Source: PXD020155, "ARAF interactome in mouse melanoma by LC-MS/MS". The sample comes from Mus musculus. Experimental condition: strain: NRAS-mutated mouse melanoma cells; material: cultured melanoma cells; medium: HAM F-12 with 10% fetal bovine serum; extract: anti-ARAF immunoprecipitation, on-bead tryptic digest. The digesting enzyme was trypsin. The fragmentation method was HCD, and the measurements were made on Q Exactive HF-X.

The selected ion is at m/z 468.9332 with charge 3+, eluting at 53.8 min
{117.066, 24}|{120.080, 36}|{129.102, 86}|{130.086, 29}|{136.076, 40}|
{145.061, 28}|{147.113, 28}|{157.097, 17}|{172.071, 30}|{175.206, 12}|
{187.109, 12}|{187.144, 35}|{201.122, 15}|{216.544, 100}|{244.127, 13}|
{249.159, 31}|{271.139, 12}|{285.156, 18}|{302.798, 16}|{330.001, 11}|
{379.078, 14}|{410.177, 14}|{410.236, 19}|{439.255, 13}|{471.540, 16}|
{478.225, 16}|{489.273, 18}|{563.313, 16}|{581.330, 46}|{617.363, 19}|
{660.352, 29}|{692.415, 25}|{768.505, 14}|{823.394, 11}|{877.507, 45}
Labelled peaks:
117.066	a2+
120.080	F immonium
129.102	y1-H2O+
130.086	y1-NH3+
145.061	b2+
147.113	y1+
244.127	b3+
271.139	int. VGN
285.156	int. GNI
439.255	y7++
489.273	y4+
581.330	y10++
617.363	y5+
877.507	y7+
Proposed sequence: SGVGNIFIKNLDK
Confidence: high
Formula: C63H105N17O19
Calculated monoisotopic mass: 1403.7773 Da
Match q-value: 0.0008
Precursor neutral mass: 1403.778 Da